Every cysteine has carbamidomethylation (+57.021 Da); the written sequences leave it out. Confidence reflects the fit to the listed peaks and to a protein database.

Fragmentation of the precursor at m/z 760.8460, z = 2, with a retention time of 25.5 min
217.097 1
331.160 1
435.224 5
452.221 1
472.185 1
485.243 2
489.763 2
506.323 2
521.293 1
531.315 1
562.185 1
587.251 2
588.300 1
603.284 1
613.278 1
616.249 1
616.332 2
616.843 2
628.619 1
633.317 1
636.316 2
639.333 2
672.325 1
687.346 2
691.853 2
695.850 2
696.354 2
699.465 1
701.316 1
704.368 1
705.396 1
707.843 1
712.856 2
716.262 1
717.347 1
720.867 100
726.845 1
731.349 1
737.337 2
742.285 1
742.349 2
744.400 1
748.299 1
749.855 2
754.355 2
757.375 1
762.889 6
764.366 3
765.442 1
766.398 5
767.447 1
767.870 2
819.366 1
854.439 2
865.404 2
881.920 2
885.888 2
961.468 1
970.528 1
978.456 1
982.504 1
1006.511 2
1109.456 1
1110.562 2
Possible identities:
#1 WAPPSSGGGGASGGGYR	60%
Labelled peaks: 452.221 = b(4)

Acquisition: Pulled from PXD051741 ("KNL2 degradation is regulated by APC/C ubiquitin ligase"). Sample source (organism): Arabidopsis thaliana. Experimental condition: extract: IgG bead affinity purification, in-gel tryptic digest. Digestion enzyme: trypsin. The instrument was maXis.